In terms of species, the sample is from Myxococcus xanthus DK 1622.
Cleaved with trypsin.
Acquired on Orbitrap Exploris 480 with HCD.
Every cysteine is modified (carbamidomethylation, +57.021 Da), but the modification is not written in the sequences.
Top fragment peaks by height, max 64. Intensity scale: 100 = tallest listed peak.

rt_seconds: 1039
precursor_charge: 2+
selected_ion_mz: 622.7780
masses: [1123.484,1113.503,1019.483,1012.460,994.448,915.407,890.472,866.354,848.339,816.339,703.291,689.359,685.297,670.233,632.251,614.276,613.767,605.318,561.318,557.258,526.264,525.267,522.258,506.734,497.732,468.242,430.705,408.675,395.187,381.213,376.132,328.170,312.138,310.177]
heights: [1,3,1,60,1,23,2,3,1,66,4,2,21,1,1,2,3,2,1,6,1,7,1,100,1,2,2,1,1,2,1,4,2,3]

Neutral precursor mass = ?
With 1.00728 as the proton mass, (m/z − 1.00728) × 2 = 1243.541 Da.

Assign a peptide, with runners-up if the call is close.
1. MTPVMCGSAYK, probability 0.99

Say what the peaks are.
- 310.18: y2
- 312.14: b3-18
- 328.17: PVM internal
- 381.21: y3
- 408.68: y7^2+
- 468.24: y4
- 497.73: y9-18^2+
- 506.73: y9^2+
- 525.27: y5
- 557.26: y10^2+
- 613.77: p-18^2+
- 632.25: PVMCGS internal
- 685.30: y6
- 816.34: y7
- 915.41: y8
- 994.45: y9-18
- 1012.46: y9
- 1113.50: y10

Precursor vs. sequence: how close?
The error is +1.2 ppm, given a calculated m/z of 622.7772.

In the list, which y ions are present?
y2, y3, y4, y5, y6, y7, y8, y9 and y10.

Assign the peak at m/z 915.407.
The signal at m/z 915.407 is annotated y8: the last 8 residues (VMCGSAYK), charge 1+.